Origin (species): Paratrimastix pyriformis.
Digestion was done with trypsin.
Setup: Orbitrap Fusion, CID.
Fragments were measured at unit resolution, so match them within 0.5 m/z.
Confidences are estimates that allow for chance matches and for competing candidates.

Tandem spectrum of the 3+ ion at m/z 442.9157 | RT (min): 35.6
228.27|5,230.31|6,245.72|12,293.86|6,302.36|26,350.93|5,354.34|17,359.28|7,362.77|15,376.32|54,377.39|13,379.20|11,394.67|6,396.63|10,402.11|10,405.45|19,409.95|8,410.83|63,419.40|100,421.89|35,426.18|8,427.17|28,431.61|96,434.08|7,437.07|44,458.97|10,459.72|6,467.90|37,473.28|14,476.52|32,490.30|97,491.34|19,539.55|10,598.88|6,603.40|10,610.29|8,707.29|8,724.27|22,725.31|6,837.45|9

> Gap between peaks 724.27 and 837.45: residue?
The peaks are 113.18 apart, matching leucine or isoleucine (L/I) with residue mass 113.08.

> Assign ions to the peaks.
245.72 = y2^2+, 302.36 = y3^2+, 362.77 = b7^2+, 376.32 = y1, 377.39 = y1 13C, 394.67 = y5^2+, 419.40 = b8^2+, 437.07 = prec-H2O^3+, 458.97 = y6^2+, 473.28 = y2-NH3, 476.52 = b9^2+, 490.30 = y2, 491.34 = y2 13C, 603.40 = y3, 610.29 = b6, 724.27 = b7, 725.31 = b7 13C, 837.45 = b8

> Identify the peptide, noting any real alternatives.
SSHVQANLNK(+229.16)
Reliability: very strong, 99%

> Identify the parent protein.
Vesicle transport v-snare protein (PAPYR_6499, A0ABQ8UFC2), residues 173 to 182.